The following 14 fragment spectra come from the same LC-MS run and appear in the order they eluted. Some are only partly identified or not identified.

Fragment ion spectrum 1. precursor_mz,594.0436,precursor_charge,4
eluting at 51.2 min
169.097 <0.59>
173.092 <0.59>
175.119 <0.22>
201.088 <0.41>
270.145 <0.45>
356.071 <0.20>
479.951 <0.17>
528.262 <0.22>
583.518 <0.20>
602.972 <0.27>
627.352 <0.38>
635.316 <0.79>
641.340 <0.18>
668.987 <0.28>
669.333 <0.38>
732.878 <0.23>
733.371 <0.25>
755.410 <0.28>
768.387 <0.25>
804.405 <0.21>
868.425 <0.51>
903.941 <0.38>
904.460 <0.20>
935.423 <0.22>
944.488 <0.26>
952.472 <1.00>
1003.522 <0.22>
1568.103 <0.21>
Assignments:
  175.12 y1
  528.26 y4
  641.34 y5
  732.88 y12++
  768.39 y13++
  868.43 y15++
  903.94 y16++
  602.97 y16+++
  952.47 y17++
  635.32 y17+++
  668.99 y18+++
  201.09 b2
  173.09 a2
  270.15 a3
  169.10 internal PA
Hits: {"AEPATPAEAAQSDRHSLLEHSR": "90%"}
Intensity explained: 67% | Backbone bonds with an ion: 10 of 21

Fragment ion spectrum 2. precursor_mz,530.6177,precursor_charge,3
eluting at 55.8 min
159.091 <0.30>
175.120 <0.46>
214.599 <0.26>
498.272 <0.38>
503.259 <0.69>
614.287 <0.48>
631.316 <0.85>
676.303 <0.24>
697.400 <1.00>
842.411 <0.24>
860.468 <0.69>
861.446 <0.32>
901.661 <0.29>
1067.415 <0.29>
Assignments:
  175.12 y1
  503.26 y4
  631.32 y5
  697.40 b6
  860.47 b7
  614.29 y5-NH3
Hits: {"VRQVVDYVQAQER": "90%"}
Intensity explained: 64% | Backbone bonds with an ion: 5 of 12

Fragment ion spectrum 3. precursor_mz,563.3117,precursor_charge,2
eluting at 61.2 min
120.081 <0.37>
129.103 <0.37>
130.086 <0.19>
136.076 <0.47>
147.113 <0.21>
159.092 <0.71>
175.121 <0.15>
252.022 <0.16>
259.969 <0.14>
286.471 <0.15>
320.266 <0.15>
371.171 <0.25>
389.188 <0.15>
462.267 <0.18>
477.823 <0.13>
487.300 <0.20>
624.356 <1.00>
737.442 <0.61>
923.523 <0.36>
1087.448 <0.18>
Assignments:
  175.12 y1
  487.30 y4
  624.36 y5
  737.44 y6
  923.52 y7
  462.27 y7++
  389.19 b3
  371.17 b3-H2O
  159.09 immonium W
Hits: {"TTWLHQALR": "99%"}
Intensity explained: 59% | Backbone bonds with an ion: 5 of 8

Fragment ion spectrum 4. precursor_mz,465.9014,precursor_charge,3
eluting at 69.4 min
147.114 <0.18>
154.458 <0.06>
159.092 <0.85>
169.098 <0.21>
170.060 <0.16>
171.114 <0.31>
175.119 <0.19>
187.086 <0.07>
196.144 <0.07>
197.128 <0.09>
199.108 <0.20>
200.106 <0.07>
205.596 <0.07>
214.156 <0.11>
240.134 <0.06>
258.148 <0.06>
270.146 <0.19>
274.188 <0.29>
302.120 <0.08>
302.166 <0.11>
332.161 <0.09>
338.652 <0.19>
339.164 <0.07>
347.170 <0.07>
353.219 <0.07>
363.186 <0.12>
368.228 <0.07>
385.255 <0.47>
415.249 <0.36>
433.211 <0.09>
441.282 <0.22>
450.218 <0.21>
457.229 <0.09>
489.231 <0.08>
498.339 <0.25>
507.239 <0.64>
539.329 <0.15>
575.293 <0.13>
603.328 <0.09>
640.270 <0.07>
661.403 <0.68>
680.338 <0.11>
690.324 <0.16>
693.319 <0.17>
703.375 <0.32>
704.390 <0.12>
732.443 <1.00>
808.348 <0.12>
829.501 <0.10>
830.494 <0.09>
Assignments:
  147.11 y1
  363.19 y3
  450.22 y4
  507.24 y5
  693.32 y6
  808.35 y7
  441.28 b4
  703.38 b6
  258.15 y2-H2O
  489.23 y5-H2O
  338.65 y6-NH3++
  353.22 b3-NH3
  347.17 internal QAF
  159.09 immonium W
Hits: {"KLQAFDWGSSEK": "99%"}
Intensity explained: 34% | Backbone bonds with an ion: 7 of 11
Likely co-fragmented peptide: TPAYIPIR, 2+, precursor 465.77. Ions: y1 175.12, b2 199.11, b3 270.15, y3 385.26, b4 433.21, y4 498.34, y5 661.40, y6 732.44

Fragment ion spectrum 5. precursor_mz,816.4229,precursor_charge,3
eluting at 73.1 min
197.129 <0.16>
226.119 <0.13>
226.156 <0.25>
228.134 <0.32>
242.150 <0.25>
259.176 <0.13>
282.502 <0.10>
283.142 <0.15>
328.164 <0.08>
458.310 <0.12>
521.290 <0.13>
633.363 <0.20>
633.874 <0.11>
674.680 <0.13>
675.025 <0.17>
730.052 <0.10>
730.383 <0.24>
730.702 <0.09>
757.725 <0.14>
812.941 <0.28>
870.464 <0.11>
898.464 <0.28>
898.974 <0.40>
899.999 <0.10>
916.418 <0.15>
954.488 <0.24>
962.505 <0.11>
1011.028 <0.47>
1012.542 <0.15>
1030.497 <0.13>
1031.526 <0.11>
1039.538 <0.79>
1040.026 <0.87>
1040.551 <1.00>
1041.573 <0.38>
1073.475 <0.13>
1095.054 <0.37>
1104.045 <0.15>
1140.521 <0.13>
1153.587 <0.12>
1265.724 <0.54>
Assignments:
  458.31 y4
  1265.72 y11
  633.36 y11++
  898.46 y16++
  962.51 y17++
  1011.03 y18++
  1039.54 y19++
  242.15 b3
  1095.05 y20-NH3++
  283.14 internal QGP
  898.97 y16++ 13C
Hits: {"AAVQGPQGDTQEPKPQVEELGLR": "90%"}
Intensity explained: 37% | Backbone bonds with an ion: 7 of 22

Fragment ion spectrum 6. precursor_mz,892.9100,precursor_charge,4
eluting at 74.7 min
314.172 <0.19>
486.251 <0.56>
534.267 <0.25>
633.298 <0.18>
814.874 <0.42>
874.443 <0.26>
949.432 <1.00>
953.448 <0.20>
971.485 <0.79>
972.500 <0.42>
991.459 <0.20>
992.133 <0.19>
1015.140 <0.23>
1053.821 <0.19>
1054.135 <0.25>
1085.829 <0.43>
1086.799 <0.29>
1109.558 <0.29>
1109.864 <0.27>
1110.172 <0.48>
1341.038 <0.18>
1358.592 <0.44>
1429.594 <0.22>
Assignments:
  534.27 y5
  874.44 y8
  971.49 y9
  486.25 y9++
  949.43 y17++
  633.30 y17+++
  991.46 y26+++
  1015.14 y27+++
  1085.83 y29+++
  314.17 b3
Hits: {"LEAPDADELPRSDFDPGQDTYQHPPKDSSGQR": "60%"}

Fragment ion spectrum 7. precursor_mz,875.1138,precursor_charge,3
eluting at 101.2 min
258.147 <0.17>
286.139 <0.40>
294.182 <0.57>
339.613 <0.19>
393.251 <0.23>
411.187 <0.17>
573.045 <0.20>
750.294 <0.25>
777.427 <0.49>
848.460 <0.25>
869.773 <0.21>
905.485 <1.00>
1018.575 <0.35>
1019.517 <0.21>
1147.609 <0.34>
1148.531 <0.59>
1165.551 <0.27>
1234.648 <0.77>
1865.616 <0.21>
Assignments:
  294.18 y2
  393.25 y3
  777.43 y8
  848.46 y9
  905.49 y10
  1018.58 y11
  1147.61 y12
  1234.65 y13
  286.14 b3
  1148.53 b10
  258.15 a3
Hits: {"VGELKDDDFEKISELGAGNGGVVFK": "90%"}
Intensity explained: 75% | Backbone bonds with an ion: 10 of 24

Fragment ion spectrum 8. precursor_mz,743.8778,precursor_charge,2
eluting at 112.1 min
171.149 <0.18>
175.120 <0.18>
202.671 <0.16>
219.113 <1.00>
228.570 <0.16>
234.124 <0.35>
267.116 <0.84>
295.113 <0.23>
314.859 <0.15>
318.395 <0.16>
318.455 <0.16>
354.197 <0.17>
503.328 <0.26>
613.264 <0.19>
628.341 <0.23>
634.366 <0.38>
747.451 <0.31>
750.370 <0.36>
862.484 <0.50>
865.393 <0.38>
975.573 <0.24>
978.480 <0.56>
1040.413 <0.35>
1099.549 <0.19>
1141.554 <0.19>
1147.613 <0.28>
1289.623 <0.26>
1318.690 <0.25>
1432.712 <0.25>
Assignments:
  175.12 y1
  750.37 y6
  865.39 y7
  978.48 y8
  1141.55 y9
  171.15 a2
Hits: {"VVFYLDGFHFSR": "90%"}
Intensity explained: 21% | Backbone bonds with an ion: 5 of 11

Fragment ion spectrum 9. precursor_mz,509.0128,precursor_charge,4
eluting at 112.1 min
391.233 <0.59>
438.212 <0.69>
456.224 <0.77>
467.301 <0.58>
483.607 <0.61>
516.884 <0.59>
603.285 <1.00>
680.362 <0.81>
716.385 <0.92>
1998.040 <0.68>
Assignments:
  680.36 y11++
  456.22 b4
  603.29 b5
  438.21 b4-H2O
Hits: {"DRPSFAELREDLENTLK": "60%"}

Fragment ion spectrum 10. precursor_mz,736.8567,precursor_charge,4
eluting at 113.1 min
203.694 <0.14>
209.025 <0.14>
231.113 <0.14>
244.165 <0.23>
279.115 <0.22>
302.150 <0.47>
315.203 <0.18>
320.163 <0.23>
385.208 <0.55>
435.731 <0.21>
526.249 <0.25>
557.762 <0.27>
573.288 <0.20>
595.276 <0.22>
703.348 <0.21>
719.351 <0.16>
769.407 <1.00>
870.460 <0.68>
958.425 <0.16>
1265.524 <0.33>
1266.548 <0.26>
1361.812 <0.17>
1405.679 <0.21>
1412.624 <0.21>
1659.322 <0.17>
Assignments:
  244.17 y2
  315.20 y3
  573.29 y5
  769.41 y7
  385.21 y7++
  870.46 y8
  435.73 y8++
  320.16 b3
  1405.68 y12-NH3
  703.35 y12-NH3++
  302.15 b3-H2O
  279.12 internal FM
  526.25 internal PVEEA
Hits: {"ATFMVGSYGPRPEEYEFLTPVEEAPK": "60%"}

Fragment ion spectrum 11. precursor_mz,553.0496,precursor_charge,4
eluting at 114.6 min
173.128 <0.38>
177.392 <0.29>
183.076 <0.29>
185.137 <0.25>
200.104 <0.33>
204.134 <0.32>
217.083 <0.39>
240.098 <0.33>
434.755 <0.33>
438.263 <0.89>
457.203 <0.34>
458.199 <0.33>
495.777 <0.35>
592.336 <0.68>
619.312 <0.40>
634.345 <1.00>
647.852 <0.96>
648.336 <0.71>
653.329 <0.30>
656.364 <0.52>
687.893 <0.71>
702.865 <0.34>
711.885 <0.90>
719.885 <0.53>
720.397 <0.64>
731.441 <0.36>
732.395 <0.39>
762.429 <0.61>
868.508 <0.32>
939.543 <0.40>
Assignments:
  731.44 y6
  868.51 y7
  434.76 y7++
  939.54 y8
  592.34 y10++
  656.36 y11++
  720.40 y12++
  200.10 b2
  457.20 b4
  647.85 y11-NH3++
  711.89 y12-NH3++
  183.08 b2-NH3
  653.33 b6-H2O
Hits: {"AQQEITVQQLMAHLDSIRK": "90%"}
Intensity explained: 44% | Backbone bonds with an ion: 8 of 18

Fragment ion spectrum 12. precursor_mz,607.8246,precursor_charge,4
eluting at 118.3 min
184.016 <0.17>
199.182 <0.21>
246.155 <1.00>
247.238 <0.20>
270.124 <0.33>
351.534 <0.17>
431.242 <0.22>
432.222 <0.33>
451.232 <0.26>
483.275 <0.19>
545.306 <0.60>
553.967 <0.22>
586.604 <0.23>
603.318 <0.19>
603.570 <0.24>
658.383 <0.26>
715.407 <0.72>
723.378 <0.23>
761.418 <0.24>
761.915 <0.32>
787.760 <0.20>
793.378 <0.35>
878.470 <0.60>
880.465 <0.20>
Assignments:
  246.16 y2
  432.22 y4
  545.31 y5
  658.38 y6
  715.41 y7
  878.47 y8
  761.42 y13++
  880.47 y15++
  603.32 precursor-H2O++++
  603.57 precursor-NH3++++
  761.92 y13++ 13C
Hits: {"QWLLQTHWTLDKYGILADAR": "90%"}
Intensity explained: 61% | Backbone bonds with an ion: 8 of 19

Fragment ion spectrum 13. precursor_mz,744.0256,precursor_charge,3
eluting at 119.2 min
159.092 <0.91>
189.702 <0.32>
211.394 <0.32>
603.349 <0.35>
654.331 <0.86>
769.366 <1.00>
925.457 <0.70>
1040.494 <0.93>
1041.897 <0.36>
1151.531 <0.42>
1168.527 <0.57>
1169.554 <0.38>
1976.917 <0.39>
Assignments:
  654.33 y5
  769.37 y6
  925.46 y8
  1040.49 y9
  1168.53 y10
  1151.53 y10-NH3
  159.09 immonium W
Hits: {"M(ox)KEALSSWLQDGVDGFQFR": "90%"}
Intensity explained: 72% | Backbone bonds with an ion: 5 of 18

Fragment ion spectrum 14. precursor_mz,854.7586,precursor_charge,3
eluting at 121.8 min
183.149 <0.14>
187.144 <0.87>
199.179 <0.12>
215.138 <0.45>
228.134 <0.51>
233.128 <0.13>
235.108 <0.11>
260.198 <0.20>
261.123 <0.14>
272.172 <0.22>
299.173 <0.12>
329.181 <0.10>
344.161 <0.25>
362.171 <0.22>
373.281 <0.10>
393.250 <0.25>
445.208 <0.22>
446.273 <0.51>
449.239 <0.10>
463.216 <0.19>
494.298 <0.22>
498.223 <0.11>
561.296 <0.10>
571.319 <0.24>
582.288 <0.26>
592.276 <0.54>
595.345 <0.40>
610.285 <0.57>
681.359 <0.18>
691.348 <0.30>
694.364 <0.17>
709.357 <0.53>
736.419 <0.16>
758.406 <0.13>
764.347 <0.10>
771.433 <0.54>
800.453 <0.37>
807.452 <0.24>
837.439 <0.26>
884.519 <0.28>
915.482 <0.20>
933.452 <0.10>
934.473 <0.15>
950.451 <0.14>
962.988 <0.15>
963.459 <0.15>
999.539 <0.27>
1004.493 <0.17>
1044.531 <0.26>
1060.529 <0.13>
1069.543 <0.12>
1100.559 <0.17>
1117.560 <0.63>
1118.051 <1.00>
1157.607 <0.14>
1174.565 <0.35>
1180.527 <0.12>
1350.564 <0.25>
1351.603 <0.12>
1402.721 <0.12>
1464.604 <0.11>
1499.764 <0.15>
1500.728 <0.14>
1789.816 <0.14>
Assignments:
  446.27 y4
  561.30 y5
  771.43 y7
  884.52 y8
  999.54 y9
  1004.49 y16++
  1117.56 y18++
  1174.57 y19++
  215.14 b2
  329.18 b3
  187.14 a2
Hits: {"TLNPEFNERFEWDLPLDGTLR": "90%"}
Intensity explained: 27% | Backbone bonds with an ion: 8 of 20

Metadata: Organism: Mus musculus. The protein sample was treated with trypsin for digestion. Instrument used: Orbitrap Exploris 480. Fragmentation used: HCD.